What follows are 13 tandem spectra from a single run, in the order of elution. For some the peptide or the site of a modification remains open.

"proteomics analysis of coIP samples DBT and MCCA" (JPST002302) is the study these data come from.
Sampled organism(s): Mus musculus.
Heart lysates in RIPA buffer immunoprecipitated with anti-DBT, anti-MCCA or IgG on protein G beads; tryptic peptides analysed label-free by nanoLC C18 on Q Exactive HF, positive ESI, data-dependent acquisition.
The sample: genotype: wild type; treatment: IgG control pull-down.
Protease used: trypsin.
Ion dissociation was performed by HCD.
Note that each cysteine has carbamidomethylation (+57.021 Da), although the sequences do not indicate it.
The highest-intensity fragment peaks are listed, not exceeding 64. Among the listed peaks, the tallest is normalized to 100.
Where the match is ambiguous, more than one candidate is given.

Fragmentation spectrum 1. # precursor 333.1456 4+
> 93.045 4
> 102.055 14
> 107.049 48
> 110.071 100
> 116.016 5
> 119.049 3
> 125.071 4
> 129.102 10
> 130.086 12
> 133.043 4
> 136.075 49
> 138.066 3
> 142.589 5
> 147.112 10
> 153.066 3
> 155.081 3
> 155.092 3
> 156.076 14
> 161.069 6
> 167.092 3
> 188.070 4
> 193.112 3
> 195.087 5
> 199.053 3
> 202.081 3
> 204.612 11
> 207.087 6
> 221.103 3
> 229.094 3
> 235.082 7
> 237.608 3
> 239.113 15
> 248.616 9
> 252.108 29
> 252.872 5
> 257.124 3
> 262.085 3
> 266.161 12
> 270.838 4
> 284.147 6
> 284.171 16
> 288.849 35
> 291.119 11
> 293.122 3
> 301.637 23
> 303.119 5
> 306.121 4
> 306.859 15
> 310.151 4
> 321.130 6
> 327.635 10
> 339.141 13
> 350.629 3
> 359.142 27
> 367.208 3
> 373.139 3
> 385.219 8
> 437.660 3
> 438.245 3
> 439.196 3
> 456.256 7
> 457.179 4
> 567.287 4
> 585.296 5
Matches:
1. HNS(-18.01)YTCEATHK	60%
2. HNSYT(-18.01)CEATHK	25%
Annotation (best match): immonium E at 102.055, immonium H at 110.071, y_1-H2O at 129.102, y_1-NH3 at 130.086, immonium C(cam) at 133.043, immonium Y at 136.075, y_2++ at 142.589, y_1 at 147.112, b_3++ at 161.069, y_3++ at 193.112, internal TH-H2O at 221.103, b_2-NH3 at 235.082, internal TH at 239.113, b_2 at 252.108, internal TC at 262.085, y_2-H2O at 266.161, y_5-H2O++ at 284.147, y_2 at 284.171, b_5++ at 293.122, b_3-H2O at 303.119, internal ATH at 310.151, b_3 at 321.130, y_3-H2O at 367.208, b_6++ at 373.139, y_3 at 385.219, b_7++ at 437.660, y_4-H2O at 438.245, y_4 at 456.256, y_5-H2O at 567.287, y_5 at 585.296

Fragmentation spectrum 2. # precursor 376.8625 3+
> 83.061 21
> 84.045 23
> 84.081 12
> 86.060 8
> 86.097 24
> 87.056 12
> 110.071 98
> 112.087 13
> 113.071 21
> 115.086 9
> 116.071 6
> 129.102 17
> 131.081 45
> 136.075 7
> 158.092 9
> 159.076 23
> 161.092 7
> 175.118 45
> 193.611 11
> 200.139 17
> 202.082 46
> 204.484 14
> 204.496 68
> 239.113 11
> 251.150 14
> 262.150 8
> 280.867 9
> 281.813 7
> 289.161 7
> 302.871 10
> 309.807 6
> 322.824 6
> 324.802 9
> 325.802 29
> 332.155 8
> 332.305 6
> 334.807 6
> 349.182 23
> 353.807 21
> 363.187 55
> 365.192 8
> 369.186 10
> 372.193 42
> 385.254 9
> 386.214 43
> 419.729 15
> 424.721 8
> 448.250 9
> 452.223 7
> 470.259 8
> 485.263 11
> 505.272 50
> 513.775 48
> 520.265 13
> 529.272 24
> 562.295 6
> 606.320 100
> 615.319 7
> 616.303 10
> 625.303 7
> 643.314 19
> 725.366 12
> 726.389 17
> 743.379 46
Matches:
1. ASNLHTGVSSR	75%
2. another sequence or form	25%
Annotation: immonium L/I at 86.097, immonium N at 87.056, immonium H at 110.071, immonium R-NH3 at 112.087, a_2 at 131.081, y_1-NH3 at 158.092, b_2 at 159.076, y_1 at 175.118, internal SN at 202.082, internal HT at 239.113, internal LH at 251.150, y_2 at 262.150, y_3-NH3 at 332.155, y_3 at 349.182, y_7-H2O++ at 363.187, internal NLH at 365.192, y_7++ at 372.193, y_8-H2O++ at 419.729, y_4 at 448.250, internal SNLH at 452.223, y_5 at 505.272, y_10-H2O++ at 520.265, y_10++ at 529.272, y_6 at 606.320, y_7-H2O at 725.366, y_7 at 743.379

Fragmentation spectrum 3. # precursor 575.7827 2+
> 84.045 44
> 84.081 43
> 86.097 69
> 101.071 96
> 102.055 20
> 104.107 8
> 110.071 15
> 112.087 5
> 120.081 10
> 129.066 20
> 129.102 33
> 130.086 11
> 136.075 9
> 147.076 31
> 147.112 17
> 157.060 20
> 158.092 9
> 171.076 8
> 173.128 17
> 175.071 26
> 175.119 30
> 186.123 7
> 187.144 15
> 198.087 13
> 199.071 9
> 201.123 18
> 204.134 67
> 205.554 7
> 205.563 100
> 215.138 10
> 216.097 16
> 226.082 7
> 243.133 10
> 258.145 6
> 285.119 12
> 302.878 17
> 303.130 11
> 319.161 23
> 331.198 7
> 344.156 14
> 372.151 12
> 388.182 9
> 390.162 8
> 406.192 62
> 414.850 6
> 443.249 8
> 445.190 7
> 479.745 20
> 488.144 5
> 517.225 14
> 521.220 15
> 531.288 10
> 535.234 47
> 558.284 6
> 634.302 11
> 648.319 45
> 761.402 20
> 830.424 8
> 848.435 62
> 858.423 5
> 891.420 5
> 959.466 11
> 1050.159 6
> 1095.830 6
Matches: unassigned

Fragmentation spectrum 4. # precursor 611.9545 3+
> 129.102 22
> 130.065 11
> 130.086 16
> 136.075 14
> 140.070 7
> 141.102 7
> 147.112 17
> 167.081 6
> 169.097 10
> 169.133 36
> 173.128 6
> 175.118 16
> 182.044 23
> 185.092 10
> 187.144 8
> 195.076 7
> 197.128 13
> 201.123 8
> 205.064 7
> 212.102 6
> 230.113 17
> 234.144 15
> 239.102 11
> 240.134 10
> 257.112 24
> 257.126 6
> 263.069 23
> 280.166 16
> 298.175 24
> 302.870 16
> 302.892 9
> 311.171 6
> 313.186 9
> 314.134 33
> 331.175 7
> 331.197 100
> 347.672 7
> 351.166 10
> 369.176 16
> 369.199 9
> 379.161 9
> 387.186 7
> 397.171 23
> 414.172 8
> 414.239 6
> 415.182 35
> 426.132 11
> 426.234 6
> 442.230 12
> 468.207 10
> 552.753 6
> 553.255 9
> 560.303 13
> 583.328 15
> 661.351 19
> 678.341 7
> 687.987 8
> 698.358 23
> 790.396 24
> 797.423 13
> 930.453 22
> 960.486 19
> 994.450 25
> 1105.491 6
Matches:
1. (+42.01)-VDGTPVTQGM(+15.99)ETTQPSK	85%
2. another sequence or form	15%
Annotation: y_1-H2O at 129.102, y_1-NH3 at 130.086, y_1 at 147.112, internal PS-H2O at 167.081, internal PV-CO at 169.133, internal VT-CO at 173.128, internal PS at 185.092, internal PV at 197.128, internal VT at 201.123, internal GM(+15.99) at 205.064, internal TQ-H2O at 212.102, internal TQ at 230.113, y_2 at 234.144, b_2-H2O at 239.102, b_2 at 257.112, internal TPV-H2O at 280.166, internal TPV at 298.175, y_3-H2O at 313.186, b_3 at 314.134, y_6++ at 331.175, y_3 at 331.197, y_7-NH3++ at 387.186, b_4-H2O at 397.171, b_4 at 415.182, internal PVTQ at 426.234, y_4-NH3 at 442.230, y_10-H2O++ at 552.753, y_5 at 560.303, y_6 at 661.351, y_7 at 790.396, y_9-CH4SO at 930.453, y_9 at 994.450

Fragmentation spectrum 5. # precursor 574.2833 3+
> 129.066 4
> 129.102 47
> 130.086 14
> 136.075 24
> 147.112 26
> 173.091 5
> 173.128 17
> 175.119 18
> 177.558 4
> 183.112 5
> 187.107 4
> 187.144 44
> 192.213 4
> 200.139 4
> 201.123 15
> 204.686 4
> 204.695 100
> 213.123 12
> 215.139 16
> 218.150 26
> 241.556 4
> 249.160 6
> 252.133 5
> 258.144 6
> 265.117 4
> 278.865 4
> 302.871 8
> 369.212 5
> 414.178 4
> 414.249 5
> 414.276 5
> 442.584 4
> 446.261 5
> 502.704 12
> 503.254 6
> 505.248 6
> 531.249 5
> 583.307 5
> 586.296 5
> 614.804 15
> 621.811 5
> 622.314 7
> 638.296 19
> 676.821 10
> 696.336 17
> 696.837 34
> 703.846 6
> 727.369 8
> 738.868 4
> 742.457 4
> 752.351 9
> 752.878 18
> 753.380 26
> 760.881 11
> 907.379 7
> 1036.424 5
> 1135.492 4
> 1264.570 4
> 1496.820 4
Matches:
1. (+26.02)-VDKVDEERYDVEAK	40%
2. another sequence or form	60%
Annotation: y_1-H2O at 129.102, y_1-NH3 at 130.086, immonium Y at 136.075, y_1 at 147.112, y_2-H2O at 200.139, y_2-NH3 at 201.123, a_2 at 213.123, y_2 at 218.150, b_3 at 369.212, y_4 at 446.261, y_8++ at 505.248, b_5 at 583.307, b_10++ at 638.296, y_11++ at 676.821, b_12++ at 752.351

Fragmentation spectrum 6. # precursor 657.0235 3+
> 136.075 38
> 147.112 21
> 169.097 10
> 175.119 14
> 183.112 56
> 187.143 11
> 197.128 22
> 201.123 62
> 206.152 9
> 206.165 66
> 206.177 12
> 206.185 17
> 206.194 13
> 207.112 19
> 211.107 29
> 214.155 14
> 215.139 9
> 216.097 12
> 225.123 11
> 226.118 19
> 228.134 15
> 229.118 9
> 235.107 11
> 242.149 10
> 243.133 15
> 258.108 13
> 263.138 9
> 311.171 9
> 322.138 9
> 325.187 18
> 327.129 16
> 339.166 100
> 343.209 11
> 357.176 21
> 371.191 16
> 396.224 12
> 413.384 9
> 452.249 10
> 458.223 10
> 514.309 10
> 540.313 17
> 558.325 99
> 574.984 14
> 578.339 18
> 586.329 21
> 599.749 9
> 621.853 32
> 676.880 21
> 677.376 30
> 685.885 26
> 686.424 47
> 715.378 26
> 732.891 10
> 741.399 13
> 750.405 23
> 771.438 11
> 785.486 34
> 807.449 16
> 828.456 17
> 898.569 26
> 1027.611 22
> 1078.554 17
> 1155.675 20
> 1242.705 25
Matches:
1. EVQLQESGAELVKPGASVK	75%
2. another sequence or form	25%
Annotation: y_1 at 147.112, a_2 at 201.123, b_2-H2O at 211.107, internal QL-CO at 214.155, internal EL-CO at 215.139, internal SGA at 216.097, internal EL-H2O at 225.123, internal PGA at 226.118, internal VQ at 228.134, b_2 at 229.118, internal QL at 242.149, internal EL at 243.133, internal QE at 258.108, b_3-H2O at 339.166, b_3 at 357.176, internal LQE at 371.191, b_4-H2O at 452.249, internal LQES at 458.223, y_10++ at 514.309, y_6-H2O at 540.313, y_6 at 558.325, y_12++ at 578.339, y_13++ at 621.853, y_14-H2O++ at 677.376, y_7 at 686.424, y_15-H2O++ at 741.399, y_15++ at 750.405, y_8 at 785.486, y_9 at 898.569, y_10 at 1027.611, y_12 at 1155.675, y_13 at 1242.705

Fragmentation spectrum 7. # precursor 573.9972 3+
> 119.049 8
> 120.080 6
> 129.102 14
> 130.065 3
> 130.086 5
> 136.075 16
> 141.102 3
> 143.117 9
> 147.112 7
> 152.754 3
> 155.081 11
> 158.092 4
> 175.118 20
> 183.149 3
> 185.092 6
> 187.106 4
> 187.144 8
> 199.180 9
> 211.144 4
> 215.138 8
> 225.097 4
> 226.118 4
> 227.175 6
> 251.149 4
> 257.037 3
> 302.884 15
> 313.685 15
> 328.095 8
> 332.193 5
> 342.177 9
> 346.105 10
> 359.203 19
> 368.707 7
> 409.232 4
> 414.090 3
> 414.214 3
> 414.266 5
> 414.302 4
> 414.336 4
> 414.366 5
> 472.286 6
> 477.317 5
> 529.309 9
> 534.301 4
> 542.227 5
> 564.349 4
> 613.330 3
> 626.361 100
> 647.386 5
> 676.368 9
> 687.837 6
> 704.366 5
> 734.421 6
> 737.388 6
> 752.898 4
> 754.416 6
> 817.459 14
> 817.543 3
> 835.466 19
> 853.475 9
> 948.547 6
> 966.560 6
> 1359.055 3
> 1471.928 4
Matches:
1. LLIHSTSTLQPGIPSR	75%
2. another sequence or form	25%
Annotation: internal PG at 155.081, y_1-NH3 at 158.092, y_1 at 175.118, internal IP-CO at 183.149, internal PS at 185.092, internal TL-CO at 187.144, a_2 at 199.180, internal IP at 211.144, internal TL at 215.138, internal HS at 225.097, internal QP at 226.118, b_2 at 227.175, internal IH at 251.149, y_6++ at 313.685, y_3-NH3 at 342.177, y_3 at 359.203, y_7-H2O++ at 368.707, y_4 at 472.286, b_4 at 477.317, y_5 at 529.309, b_5 at 564.349, y_12-H2O++ at 613.330, y_6 at 626.361, b_6-H2O at 647.386, b_7-H2O at 734.421, y_7-NH3 at 737.388, y_7 at 754.416, b_8-H2O at 835.466, b_8 at 853.475, b_9-H2O at 948.547, b_9 at 966.560

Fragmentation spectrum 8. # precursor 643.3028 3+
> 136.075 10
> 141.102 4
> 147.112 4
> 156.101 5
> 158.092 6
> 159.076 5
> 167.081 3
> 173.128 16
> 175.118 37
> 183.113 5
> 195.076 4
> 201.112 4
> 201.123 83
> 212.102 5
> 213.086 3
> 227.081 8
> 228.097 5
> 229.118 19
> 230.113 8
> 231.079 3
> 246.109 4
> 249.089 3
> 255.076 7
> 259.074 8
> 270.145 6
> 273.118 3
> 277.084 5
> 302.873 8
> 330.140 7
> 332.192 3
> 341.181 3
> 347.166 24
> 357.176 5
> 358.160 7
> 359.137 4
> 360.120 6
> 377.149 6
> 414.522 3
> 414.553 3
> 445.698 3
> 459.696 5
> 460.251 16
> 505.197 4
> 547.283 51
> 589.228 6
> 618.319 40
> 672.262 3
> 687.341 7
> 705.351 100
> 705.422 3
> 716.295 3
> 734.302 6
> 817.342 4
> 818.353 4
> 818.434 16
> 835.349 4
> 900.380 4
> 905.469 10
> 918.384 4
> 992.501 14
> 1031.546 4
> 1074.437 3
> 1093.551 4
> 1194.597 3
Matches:
1. DIQ(+0.98)M(+15.99)TQTTSSLSASLGDR	95%
Annotation: y_1-NH3 at 158.092, internal SA at 159.076, y_1 at 175.118, a_2 at 201.123, internal TQ-H2O at 212.102, internal SAS-H2O at 228.097, b_2 at 229.118, internal TQ at 230.113, internal M(+15.99)T-H2O at 231.079, internal SAS at 246.109, internal M(+15.99)T at 249.089, y_2-NH3 at 273.118, internal Q(+0.98)M(+15.99) at 277.084, y_3-NH3 at 330.140, y_3 at 347.166, b_3 at 358.160, internal M(+15.99)TQ-H2O at 359.137, internal M(+15.99)TQ at 377.149, y_4 at 460.251, b_4 at 505.197, y_5 at 547.283, y_6 at 618.319, y_7-H2O at 687.341, y_7 at 705.351, b_6-H2O at 716.295, b_6 at 734.302, b_7-H2O at 817.342, y_8 at 818.434, b_7 at 835.349, y_9 at 905.469, b_8-H2O at 918.384, y_10 at 992.501, y_11 at 1093.551, y_12 at 1194.597

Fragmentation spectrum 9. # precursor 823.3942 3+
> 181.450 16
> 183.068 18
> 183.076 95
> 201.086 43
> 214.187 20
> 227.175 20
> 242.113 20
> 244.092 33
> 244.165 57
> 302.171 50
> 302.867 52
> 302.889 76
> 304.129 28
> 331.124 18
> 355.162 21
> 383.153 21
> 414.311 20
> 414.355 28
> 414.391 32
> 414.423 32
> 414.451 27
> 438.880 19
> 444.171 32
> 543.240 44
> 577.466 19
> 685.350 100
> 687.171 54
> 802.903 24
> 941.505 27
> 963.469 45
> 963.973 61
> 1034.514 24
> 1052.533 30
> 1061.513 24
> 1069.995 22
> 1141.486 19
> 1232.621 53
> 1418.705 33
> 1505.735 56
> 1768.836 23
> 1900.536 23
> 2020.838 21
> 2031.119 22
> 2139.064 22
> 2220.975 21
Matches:
1. (+42.01)-ASENVGTYVSWYQQKPEQSPK	90%
Annotation: b_2-H2O at 183.076, b_2 at 201.086, internal EN at 244.092, y_2 at 244.165, internal SEN at 331.124, internal PEQ at 355.162, b_4 at 444.171, b_5 at 543.240, y_6 at 685.350, y_13++ at 802.903, y_8 at 941.505, y_16++ at 963.469, y_16++ iso1 at 963.973, y_9-NH3 at 1052.533, y_18-NH3++ at 1061.513, y_10 at 1232.621, y_11 at 1418.705, y_12 at 1505.735, y_18 at 2139.064

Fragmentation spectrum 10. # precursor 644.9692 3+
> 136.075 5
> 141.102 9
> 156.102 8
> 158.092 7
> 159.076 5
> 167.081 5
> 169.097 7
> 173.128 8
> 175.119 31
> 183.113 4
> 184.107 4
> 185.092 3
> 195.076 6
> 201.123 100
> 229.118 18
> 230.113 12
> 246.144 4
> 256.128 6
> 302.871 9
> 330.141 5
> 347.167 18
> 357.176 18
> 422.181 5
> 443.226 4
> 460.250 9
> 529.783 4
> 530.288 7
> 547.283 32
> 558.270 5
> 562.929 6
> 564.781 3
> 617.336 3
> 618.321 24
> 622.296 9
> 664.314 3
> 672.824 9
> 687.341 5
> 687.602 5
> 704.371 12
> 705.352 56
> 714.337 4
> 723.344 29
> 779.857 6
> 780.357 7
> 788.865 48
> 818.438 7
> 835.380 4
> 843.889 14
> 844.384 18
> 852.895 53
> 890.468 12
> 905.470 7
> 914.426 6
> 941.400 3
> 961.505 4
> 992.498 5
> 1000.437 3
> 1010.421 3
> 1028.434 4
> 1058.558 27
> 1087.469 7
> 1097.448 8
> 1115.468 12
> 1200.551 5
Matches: unassigned

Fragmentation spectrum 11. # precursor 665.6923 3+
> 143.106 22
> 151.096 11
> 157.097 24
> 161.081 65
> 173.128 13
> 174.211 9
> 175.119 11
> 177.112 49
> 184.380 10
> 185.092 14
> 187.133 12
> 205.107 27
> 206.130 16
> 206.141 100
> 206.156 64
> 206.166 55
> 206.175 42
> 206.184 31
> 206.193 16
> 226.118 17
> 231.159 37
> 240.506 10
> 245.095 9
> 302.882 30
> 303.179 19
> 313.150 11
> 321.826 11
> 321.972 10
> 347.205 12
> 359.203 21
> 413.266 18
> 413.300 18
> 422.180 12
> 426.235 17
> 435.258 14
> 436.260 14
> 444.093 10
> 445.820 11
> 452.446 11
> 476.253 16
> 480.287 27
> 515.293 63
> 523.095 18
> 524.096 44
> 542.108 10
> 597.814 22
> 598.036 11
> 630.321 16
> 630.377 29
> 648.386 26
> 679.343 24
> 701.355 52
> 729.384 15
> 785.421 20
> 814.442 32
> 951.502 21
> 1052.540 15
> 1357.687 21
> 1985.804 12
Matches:
1. SPQLLVYAATHLADGVPSR	75%
2. another sequence or form	25%
Annotation: a_2 at 157.097, y_1 at 175.119, b_2 at 185.092, b_3 at 313.150, y_3 at 359.203, b_4 at 426.235, y_9++ at 476.253, y_5 at 515.293, y_12++ at 597.814, y_6 at 630.321, y_13++ at 679.343, y_7 at 701.355, y_15++ at 785.421, y_8 at 814.442, y_9 at 951.502, y_10 at 1052.540, y_13 at 1357.687

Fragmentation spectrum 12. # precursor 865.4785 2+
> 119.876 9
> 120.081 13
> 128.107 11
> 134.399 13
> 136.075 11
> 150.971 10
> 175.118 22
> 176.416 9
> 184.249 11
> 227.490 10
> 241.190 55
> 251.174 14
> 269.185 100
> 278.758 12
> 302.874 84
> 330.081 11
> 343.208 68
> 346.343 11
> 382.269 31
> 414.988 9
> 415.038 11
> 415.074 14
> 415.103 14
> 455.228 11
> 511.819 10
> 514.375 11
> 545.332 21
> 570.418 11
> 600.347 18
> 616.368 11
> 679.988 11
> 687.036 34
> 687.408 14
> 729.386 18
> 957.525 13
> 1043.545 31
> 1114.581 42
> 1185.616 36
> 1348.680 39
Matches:
1. (+42.01)-LLIYAASNLESGIPAR	85%
2. another sequence or form	15%
Annotation: a_1 at 128.107, immonium Y at 136.075, y_1 at 175.118, a_2 at 241.190, b_2-H2O at 251.174, b_2 at 269.185, y_3 at 343.208, b_3 at 382.269, b_4 at 545.332, y_6 at 600.347, b_5 at 616.368, b_6 at 687.408, y_7 at 729.386, y_10 at 1043.545, y_11 at 1114.581, y_12 at 1185.616, y_13 at 1348.680

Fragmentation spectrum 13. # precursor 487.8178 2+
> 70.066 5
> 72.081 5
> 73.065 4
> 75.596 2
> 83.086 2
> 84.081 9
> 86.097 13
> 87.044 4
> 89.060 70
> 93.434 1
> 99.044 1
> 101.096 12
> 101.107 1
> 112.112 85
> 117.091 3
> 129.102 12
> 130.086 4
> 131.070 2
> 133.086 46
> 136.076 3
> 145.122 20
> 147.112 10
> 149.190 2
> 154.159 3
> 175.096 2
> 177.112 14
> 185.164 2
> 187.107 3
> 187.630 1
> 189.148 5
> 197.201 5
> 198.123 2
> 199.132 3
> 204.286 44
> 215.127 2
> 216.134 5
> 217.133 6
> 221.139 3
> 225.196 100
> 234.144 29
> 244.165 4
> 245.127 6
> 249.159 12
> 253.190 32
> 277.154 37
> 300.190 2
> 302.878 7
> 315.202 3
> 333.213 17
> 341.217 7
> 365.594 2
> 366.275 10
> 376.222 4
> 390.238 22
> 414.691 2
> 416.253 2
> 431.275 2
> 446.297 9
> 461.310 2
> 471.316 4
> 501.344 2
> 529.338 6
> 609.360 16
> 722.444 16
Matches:
1. (+26.02)-LLIYLVSK	85%
2. another sequence or form	15%
Annotation: immonium V at 72.081, immonium K-NH3 at 84.081, immonium L/I at 86.097, immonium K at 101.107, a_1 at 112.112, y_1-H2O at 129.102, y_1-NH3 at 130.086, immonium Y at 136.076, y_1 at 147.112, internal VS at 187.107, y_2-H2O at 216.134, a_2 at 225.196, y_2 at 234.144, internal IY-CO at 249.159, b_2 at 253.190, internal IY at 277.154, internal LVS at 300.190, y_3-H2O at 315.202, y_3 at 333.213, b_3 at 366.275, internal YLV at 376.222, internal LIY at 390.238, y_4 at 446.297, a_4 at 501.344, b_4 at 529.338, y_5 at 609.360, y_6 at 722.444